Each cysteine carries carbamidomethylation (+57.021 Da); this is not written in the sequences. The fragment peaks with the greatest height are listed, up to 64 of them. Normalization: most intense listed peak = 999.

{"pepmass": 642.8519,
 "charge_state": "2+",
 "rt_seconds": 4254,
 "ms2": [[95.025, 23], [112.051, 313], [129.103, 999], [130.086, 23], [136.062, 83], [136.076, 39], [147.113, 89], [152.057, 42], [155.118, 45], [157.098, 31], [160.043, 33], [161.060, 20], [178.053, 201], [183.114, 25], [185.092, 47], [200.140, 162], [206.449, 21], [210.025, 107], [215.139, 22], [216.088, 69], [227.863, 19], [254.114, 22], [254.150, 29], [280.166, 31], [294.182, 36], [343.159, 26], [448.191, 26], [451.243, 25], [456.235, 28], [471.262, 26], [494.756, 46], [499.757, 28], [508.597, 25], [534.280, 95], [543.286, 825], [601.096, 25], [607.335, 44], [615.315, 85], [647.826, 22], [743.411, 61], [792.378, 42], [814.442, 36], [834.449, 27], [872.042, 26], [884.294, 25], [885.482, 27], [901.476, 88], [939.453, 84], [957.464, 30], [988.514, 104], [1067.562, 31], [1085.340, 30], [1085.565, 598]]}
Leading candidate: AKPSSAKGTYFK
Certainty: 0.99
Mods: none; Formula: C59H93N15O17; Calculated monoisotopic mass: 1283.6874 Da; Backbone bonds with an ion: 9 of 11; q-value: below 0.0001; Source protein: Large ribosomal subunit protein uL1 (rplA, P66091); Location: 199-210; Species: Staphylococcus aureus; Precursor neutral mass: 1283.689 Da; Residues whose order the peaks leave open: G8-Y10
Annotated peaks:
y1-H2O: 129.103
y10^2: 543.286
y10: 1085.565
b2: 200.140
y9: 988.514
y10-H2O^2: 534.280
y1: 147.113
y8: 901.476
y5: 615.315
y6: 743.411
int PS: 185.092
y9^2: 494.756
y11^2: 607.335
imm. Y: 136.076
y2: 294.182
y7: 814.442
y10-H2O: 1067.562
int PS-CO: 157.098
b3-NH3: 280.166
int PSSA: 343.159
b5: 471.262
b2-NH3: 183.114
y8^2: 451.243
y1-NH3: 130.086

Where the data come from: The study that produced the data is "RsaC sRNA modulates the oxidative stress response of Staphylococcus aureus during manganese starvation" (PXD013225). Species: Staphylococcus aureus. The study examines how the atypical small RNA RsaC of Staphylococcus aureus controls the oxidative stress response, manganese import and nutritional immunity. Label-free proteomics compared cytoplasmic proteins of tested strains grown for 6 h in BHI or in manganese-depleted (chelex-treated) BHI with or without added MnCl2. The sample: material: cytoplasmic proteins; method: label-free nanoLC-MS/MS. The peptides come from proteins digested with trypsin.